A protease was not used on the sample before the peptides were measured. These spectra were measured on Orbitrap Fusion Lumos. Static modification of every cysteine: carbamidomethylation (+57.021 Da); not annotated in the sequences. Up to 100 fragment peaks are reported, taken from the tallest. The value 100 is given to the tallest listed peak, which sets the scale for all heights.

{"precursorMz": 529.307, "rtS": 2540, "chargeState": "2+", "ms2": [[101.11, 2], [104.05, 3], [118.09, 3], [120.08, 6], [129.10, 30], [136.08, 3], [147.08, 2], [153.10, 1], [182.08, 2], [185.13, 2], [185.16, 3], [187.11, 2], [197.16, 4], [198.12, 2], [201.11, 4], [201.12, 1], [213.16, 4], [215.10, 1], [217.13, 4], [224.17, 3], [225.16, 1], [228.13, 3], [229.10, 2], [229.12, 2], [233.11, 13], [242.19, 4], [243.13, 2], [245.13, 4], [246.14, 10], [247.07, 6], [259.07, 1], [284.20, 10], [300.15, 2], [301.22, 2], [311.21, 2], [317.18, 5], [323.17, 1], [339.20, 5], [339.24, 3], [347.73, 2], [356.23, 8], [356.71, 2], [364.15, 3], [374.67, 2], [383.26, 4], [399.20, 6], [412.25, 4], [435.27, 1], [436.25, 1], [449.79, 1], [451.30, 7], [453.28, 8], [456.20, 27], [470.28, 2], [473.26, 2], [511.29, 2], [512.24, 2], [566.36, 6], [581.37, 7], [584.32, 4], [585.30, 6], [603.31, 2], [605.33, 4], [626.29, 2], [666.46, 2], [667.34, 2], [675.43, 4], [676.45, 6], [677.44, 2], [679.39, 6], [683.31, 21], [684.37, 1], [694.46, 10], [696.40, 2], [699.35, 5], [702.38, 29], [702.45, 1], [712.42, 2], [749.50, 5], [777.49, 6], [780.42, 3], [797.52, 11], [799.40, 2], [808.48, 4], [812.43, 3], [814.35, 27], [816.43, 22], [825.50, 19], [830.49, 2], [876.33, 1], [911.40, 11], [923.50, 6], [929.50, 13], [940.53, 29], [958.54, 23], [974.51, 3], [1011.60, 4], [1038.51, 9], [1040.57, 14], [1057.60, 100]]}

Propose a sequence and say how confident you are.
  KLNPKIMDV (confidence 99%)

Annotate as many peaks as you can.
y1 = 118.09 | y2 = 233.11 | y3 = 364.15 | y5 = 605.33 | y6 = 702.38 | y7 = 816.43 | y8 = 929.50 | b2 = 242.19 | b3 = 356.23 | b4 = 453.28 | b5 = 581.37 | b6 = 694.46 | b6^2 = 347.73 | b7 = 825.50 | b8 = 940.53 | y2-H2O = 215.10 | y6-H2O = 684.37 | y7-NH3 = 799.40 | b2-H2O = 224.17 | b2-NH3 = 225.16 | b3-NH3 = 339.20 | b4-H2O = 435.27 | b4-NH3 = 436.25 | b6-H2O = 676.45 | b8-NH3 = 923.50 | a1 = 101.11 | a6 = 666.46 | p = 1057.60 | PKI internal = 339.24 | PKIM internal = 470.28 | PKIMD internal = 585.30 | imm. M = 104.05

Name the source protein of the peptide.
Tensin-3 (TNS3, Q68CZ2, Homo sapiens), residues 63 to 71.

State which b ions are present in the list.
b2, b3, b4, b5, b6, b7 and b8.

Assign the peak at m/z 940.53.
m/z 940.53 corresponds to b8, i.e. the first 8 residues (KLNPKIMD), charge 1+.

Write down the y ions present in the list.
y1, y2, y3, y5, y6, y7 and y8.